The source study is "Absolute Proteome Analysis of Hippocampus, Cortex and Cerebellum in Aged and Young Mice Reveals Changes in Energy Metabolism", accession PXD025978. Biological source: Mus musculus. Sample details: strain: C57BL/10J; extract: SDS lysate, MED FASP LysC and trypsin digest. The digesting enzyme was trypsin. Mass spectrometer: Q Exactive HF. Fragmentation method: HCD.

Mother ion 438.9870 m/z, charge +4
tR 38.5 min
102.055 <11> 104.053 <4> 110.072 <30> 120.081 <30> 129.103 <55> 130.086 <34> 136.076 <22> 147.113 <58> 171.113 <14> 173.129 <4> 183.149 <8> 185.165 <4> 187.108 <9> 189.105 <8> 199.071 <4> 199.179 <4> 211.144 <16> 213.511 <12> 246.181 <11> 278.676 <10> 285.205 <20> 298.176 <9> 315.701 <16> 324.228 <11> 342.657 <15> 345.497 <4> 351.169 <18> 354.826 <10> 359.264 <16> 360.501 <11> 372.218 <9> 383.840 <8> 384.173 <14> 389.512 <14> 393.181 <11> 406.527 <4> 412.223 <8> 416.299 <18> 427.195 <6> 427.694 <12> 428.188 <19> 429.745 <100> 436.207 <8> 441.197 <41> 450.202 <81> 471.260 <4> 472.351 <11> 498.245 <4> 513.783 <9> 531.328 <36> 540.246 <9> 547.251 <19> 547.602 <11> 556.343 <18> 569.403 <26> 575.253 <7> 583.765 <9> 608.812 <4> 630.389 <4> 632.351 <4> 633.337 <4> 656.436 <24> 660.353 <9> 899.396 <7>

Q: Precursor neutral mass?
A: Take the m/z, subtract 1.00728, multiply what remains by 4, and you get 1751.919 Da.

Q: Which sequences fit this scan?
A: RTSSDHTNPTSPLLVK
Confidence in the match: almost certain, 99%
Lower-ranked matches: nothing close

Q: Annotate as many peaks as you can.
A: immonium H at 110.072; y1-H2O at 129.103; y1-NH3 at 130.086; y1 at 147.113; internal-PL-CO at 183.149; internal-PL at 211.144; y2 at 246.181; y5++ at 285.205; internal-SPL at 298.176; internal-PLL at 324.228; b6++ at 342.657; y3 at 359.264; b7-H2O++ at 384.173; b7++ at 393.181; b8-H2O++ at 441.197; b8++ at 450.202; y4 at 472.351; b10-H2O++ at 540.246; b5 at 547.251; y5 at 569.403; b11-H2O++ at 583.765; y6 at 656.436; b8 at 899.396

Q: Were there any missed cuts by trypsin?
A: Uncut after R1; total 1.

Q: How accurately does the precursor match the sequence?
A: Using the theoretical m/z of 438.9864, one obtains an error of +1.3 ppm.

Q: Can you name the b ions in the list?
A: b5, b6, b7 and b8.

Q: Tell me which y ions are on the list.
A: y1, y2, y3, y4, y5 and y6.